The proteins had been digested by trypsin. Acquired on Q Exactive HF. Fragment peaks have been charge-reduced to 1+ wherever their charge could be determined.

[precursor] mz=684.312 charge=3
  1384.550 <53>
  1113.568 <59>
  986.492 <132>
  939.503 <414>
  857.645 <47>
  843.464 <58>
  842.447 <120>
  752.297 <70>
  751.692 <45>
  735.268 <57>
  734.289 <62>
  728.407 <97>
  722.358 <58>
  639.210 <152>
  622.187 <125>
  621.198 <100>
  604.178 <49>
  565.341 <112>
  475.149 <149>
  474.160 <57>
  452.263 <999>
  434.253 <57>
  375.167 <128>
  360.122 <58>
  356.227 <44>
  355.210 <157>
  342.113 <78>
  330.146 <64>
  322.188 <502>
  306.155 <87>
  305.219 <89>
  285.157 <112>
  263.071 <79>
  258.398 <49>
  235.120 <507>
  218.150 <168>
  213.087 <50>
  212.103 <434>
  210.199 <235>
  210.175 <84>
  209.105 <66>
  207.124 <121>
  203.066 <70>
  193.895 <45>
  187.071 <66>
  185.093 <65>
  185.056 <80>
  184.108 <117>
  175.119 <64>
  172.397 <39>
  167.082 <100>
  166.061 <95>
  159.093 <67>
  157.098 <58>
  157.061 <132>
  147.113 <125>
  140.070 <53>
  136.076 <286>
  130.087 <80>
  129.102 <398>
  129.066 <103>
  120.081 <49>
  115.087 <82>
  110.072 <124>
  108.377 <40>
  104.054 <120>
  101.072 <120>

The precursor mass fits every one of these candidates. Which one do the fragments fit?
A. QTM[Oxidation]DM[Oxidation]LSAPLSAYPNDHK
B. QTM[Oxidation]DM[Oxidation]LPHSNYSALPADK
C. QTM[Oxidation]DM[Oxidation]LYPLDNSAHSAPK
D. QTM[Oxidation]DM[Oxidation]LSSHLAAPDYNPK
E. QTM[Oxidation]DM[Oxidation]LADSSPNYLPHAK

E. Matched fragment ions of the b and y series: 3 for A, 3 for B, 3 for C, 3 for D and 11 for E.

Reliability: confident, 99%
Ion assignments: 101.07 = a(1)+; 104.05 = Imm-M; 110.07 = Imm-H; 129.10 = y(1)-H2O+; 130.09 = y(1)-NH3+; 136.08 = Imm-Y; 147.11 = y(1)+; 157.10 = int SP-CO; 167.08 = int SP-H2O; 185.06 = int DS-H2O; 185.09 = int SP; 187.07 = int AD; 203.07 = int DS; 207.12 = int PH-CO; 209.11 = int HA; 212.10 = b(2)-H2O+; 213.09 = b(2)-NH3+; 218.15 = y(2)+; 235.12 = int PH; 263.07 = int M[Oxidation]D; 306.16 = int PHA; 355.21 = y(3)+; 360.12 = b(3)-NH3+; 375.17 = int PNY; 434.25 = y(4)-H2O+; 452.26 = y(4)+; 474.16 = b(4)-H2O+; 475.15 = b(4)-NH3+; 565.34 = y(5)+; 621.20 = b(5)-H2O+; 622.19 = b(5)-NH3+; 639.21 = b(5)+; 722.36 = int PNYLPH; 728.41 = y(6)+; 734.29 = b(6)-H2O+; 735.27 = b(6)-NH3+; 752.30 = b(6)+; 842.45 = y(7)+; 939.50 = y(8)+; 1113.57 = y(10)+